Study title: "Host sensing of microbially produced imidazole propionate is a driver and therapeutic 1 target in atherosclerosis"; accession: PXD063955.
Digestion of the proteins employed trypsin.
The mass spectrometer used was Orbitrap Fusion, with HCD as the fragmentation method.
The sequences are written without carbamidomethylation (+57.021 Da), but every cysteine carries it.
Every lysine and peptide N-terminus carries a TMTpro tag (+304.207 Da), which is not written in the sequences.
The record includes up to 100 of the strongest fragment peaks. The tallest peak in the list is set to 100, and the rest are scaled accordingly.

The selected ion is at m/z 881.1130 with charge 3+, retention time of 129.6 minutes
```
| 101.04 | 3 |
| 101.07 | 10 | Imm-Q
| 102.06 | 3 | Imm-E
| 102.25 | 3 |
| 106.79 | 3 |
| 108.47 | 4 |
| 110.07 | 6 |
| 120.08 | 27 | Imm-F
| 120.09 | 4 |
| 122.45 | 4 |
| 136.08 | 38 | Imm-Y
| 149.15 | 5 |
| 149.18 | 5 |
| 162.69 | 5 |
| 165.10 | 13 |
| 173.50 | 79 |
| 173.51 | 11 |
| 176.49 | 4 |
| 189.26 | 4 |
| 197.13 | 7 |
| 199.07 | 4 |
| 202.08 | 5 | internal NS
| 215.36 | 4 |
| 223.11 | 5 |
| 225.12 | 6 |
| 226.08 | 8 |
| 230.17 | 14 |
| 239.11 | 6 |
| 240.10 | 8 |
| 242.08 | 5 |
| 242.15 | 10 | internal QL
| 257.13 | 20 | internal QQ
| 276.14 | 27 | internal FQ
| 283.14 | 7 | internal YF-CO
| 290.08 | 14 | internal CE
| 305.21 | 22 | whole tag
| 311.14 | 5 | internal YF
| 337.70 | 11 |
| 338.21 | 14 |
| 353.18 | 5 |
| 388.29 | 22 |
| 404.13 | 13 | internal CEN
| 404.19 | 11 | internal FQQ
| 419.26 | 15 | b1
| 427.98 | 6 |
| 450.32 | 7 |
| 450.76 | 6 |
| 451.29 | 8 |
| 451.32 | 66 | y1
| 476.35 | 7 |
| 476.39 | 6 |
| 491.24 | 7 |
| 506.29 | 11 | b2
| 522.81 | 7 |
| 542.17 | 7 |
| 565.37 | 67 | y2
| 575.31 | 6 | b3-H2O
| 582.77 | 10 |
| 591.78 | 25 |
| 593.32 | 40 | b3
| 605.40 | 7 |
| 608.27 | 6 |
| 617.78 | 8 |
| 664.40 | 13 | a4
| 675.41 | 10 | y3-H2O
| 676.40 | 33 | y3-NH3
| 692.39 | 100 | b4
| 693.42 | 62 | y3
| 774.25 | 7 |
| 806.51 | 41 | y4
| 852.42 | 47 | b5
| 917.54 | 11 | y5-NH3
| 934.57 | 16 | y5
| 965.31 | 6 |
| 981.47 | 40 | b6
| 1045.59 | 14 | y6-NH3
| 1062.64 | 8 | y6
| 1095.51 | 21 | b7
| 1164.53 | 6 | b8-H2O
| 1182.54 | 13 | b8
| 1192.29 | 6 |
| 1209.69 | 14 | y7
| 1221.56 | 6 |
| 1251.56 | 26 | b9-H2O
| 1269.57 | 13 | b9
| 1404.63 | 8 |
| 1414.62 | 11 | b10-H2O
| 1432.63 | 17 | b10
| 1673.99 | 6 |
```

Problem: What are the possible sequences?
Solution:
1. NSSVCENSSYFQQLQNK, probability 0.99

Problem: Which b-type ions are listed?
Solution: b1, b2, b3, b4, b5, b6, b7, b8, b9 and b10.

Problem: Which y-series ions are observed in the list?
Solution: y1, y2, y3, y4, y5, y6 and y7.